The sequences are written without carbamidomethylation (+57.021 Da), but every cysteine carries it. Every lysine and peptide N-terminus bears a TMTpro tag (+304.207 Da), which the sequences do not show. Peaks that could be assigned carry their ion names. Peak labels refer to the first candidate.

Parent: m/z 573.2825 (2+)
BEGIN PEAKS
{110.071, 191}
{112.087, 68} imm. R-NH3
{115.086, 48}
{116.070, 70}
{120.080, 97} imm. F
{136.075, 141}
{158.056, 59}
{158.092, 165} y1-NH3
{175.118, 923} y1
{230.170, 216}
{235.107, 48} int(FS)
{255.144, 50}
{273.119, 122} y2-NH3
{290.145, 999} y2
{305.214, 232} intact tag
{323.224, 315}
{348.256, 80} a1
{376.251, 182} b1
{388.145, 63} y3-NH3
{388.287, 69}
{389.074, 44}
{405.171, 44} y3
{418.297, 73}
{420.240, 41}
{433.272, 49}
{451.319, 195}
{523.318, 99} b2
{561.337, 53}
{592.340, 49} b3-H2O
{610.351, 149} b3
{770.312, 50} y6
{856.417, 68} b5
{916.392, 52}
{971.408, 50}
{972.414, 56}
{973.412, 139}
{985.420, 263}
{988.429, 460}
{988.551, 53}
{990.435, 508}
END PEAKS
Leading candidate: AFSMDDR
ID confidence: 0.99
Modifications: only the fixed ones; Error: -0.3 ppm; Source protein: Toll-interacting protein (Tollip, Q9QZ06); Protein positions: 124-130; Species: Mus musculus

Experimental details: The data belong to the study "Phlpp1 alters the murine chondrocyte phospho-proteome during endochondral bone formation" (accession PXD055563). Sampled organism(s): Mus musculus. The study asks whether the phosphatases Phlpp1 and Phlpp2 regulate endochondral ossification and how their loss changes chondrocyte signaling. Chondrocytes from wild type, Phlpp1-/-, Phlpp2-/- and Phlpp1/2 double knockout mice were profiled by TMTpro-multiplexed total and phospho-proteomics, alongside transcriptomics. Digested with trypsin. Data were collected on Orbitrap Fusion Lumos.